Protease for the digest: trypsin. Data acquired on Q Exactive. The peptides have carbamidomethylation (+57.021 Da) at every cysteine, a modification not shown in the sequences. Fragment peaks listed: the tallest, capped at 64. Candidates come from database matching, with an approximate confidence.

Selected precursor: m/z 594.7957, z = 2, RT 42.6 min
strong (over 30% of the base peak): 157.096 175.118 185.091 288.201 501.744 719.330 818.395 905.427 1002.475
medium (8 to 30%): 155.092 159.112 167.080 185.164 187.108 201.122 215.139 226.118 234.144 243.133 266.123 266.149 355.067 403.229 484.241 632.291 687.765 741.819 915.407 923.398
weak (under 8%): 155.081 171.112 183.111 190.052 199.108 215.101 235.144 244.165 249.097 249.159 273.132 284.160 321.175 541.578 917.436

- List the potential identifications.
  VSPSVSNDDLR
Match confidence: almost certain, 99%

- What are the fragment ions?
  905.427 -> y8, 719.330 -> y6, 288.201 -> y2, 818.395 -> y7, 185.091 -> SP internal, 1002.475 -> y9, 157.096 -> SP-CO internal, 175.118 -> y1, 501.744 -> y9 2+, 167.080 -> SP-H2O internal, 159.112 -> a2, 266.149 -> b3-H2O, 187.108 -> b2, 403.229 -> y3, 632.291 -> y5, 284.160 -> b3

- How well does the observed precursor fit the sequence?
  Since the calculated m/z is 594.7964, the error works out to -1.2 ppm.

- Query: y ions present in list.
  y1, y2, y3, y5, y6, y7, y8 and y9.